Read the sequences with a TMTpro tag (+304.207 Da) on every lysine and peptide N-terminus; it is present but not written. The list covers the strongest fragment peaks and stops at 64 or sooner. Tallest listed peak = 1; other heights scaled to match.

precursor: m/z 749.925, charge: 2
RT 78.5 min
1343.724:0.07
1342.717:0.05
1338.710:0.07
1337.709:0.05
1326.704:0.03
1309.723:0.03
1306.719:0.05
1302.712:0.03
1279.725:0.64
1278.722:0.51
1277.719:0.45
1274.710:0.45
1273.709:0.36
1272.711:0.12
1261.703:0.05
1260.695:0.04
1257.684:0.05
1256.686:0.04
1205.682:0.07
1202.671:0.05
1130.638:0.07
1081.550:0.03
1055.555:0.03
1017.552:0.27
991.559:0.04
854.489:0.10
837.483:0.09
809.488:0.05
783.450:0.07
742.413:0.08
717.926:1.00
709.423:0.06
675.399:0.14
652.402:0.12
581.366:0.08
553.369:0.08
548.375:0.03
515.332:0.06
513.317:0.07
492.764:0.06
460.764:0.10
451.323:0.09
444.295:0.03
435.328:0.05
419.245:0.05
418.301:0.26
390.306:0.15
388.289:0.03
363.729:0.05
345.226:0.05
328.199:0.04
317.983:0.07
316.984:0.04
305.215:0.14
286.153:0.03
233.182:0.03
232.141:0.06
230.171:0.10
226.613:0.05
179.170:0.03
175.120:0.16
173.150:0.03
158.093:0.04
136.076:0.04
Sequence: IYAGQM(ox)AVLGR (0.99)
Modifications: oxidation on M6 | Monoisotopic mass: 1497.8298 Da | Explained intensity: 42% | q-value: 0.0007 | From protein: NADPH-dependent 3-demethoxyubiquinone 3-hydroxylase, mitochondrial (Coq7, P97478) | Measured neutral mass: 1497.835 Da
Fragment annotation: 136.08 is immonium Y | 158.09 is y1-NH3 | 175.12 is y1 | 232.14 is y2 | 305.22 is cleaved tag | 328.20 is y3-NH3 | 345.23 is y3 | 390.31 is a1 | 418.30 is b1 | 444.30 is y4 | 515.33 is y5 | 553.37 is a2 | 581.37 is b2 | 652.40 is b3 | 709.42 is b4 | 717.93 is p-CH4SO^2 | 783.45 is y8-CH4SO | 809.49 is a5 | 837.48 is b5 | 854.49 is y9-CH4SO | 991.56 is b7-CH4SO | 1017.55 is y10-CH4SO | 1055.56 is b7 | 1081.55 is y10 | 1306.72 is b10-H2O

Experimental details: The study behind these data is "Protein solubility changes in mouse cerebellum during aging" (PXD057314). The origin of the sample is Mus musculus. The study examines how protein solubility in mouse cerebellum changes with age, profiling soluble and insoluble (insolubilome) tissue fractions. Samples were pooled in one 18-plex TMT set, and each run is one basic pH reverse phase fraction of that pooled mix. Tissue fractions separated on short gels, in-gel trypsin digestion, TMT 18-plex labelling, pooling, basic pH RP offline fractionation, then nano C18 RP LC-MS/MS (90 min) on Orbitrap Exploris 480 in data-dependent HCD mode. Sample details: run type: fraction series; material: cerebellum; fraction: 20. The enzyme used for digestion was trypsin. MS2 spectra: HCD, acquired on Orbitrap Exploris 480.